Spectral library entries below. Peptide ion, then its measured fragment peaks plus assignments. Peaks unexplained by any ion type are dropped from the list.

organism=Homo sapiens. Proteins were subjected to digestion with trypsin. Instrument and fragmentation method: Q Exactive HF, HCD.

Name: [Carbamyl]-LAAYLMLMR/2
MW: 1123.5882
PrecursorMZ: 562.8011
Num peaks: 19
129.102 60 a1
136.075 28 immonium Y
157.097 77 b1
175.119 31 y1
207.112 10 internal-AY-28
228.134 100 b2
235.107 5 internal-AY
245.130 7 internal-LM
289.132 8 y2-17
299.170 43 b3
306.158 5 y2
402.216 5 y3-17
419.240 15 y3
462.235 10 b4
550.282 37 y4
663.366 50 y5
826.426 67 y6
897.465 53 y7
968.500 54 y8
How sure: good, 90%

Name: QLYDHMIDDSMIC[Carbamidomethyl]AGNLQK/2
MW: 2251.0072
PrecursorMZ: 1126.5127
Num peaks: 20
129.103 94 y1-18
136.076 94 immonium Y
147.113 83 y1
242.150 40 b2
257.161 39 y2-18
258.144 70 y2-17
275.170 43 y2
502.226 39 b4-18
559.312 59 y5
630.355 40 y6
640.273 91 b5-17
771.319 46 b6-17
788.342 42 b6
790.387 83 y7
1118.002 100 parent-17^2
1121.560 86 y10
1351.602 68 y12
1445.622 45 b12-17
1464.660 48 y13
1595.702 40 y14
How sure: firm, 99%